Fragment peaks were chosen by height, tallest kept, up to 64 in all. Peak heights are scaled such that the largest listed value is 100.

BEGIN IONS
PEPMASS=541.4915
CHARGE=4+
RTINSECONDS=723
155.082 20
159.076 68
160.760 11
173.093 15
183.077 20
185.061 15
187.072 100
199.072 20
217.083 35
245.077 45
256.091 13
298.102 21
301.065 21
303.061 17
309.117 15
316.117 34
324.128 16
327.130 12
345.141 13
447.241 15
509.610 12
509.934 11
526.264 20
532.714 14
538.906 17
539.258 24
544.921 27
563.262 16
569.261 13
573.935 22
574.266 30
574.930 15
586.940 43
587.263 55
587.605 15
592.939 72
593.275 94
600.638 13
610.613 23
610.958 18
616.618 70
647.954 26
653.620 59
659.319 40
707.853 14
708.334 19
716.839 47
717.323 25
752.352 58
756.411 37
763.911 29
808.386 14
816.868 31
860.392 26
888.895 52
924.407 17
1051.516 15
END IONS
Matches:
#1 ADEAGSEADHEGTHSTKRGHA (0.99)
Chemical formula: C85H131N31O36 | Cleavages seen: 11 of 20 | Protein: Fibrinogen alpha chain (FGA, P02671) | Taxon: Homo sapiens | Neutral mass: 2161.937 Da | Residues the ladder does not order: A1-D2, H10-E11, G12-T13, S15-A21
Fragment annotation: 159.076: a2+; 187.072: b2+; 199.072: int SE-H2O; 217.083: int SE; 245.077: int DE; 298.102: b3-H2O+; 316.117: b3+; 324.128: int ADH; 345.141: int EAGS; 447.241: y8++; 526.264: y10++; 544.921: y15+++; 573.935: y16+++; 574.266: y16+++ M+1; 592.939: y17+++; 593.275: y17+++ M+1; 616.618: y18+++; 659.319: y12++; 708.334: y13-NH3++; 716.839: y13++; 752.352: y14++; 756.411: y7+; 816.868: y15++; 860.392: y16++; 888.895: y17++; 924.407: y18++

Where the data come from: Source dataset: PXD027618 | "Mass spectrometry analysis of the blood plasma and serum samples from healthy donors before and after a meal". Source organism: Homo sapiens. Sample conditions: material: blood serum; clinical group: healthy; extract: endogenous peptides (below 10 kDa ultrafiltrate, C18 desalted). These peptides were analyzed without prior protease digestion. The mass spectrometer was Q Exactive HF.